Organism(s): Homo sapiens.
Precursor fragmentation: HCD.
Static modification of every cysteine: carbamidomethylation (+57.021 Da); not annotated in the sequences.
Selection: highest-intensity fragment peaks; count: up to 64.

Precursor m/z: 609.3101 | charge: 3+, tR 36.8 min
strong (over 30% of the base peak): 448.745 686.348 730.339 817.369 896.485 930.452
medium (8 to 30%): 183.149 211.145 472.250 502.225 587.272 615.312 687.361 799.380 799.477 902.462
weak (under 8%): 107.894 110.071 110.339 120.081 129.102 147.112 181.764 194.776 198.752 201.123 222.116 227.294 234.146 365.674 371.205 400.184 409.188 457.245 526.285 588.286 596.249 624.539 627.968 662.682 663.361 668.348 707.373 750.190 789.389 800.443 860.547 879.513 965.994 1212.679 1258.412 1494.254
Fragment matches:
immonium H: 110.071
y1-H2O+: 129.102
y1+: 147.112
int(LP-CO): 183.149
int(SL): 201.123
int(LP): 211.145
y2+: 234.146
b6++: 365.674
y3+: 371.205
b7-H2O++: 400.184
b7++: 409.188
y8++: 448.745
y4+: 472.250
b4+: 502.225
int(PLVDT): 526.285
y5+: 587.272
b5+: 615.312
y6+: 686.348
b6+: 730.339
b7+: 817.369
y8+: 896.485
a8+: 902.462
b8+: 930.452
Assignment: RETN[Deamidated]LDSLPLVDTHSK 0.99
PTMs: deamidation on N4
Molecular formula: C77H128N22O29
Precursor mass error: -7.3 ppm
Cleavages seen: 11 of 15
Order not fixed by the main ion series: R1-N4, P9-L10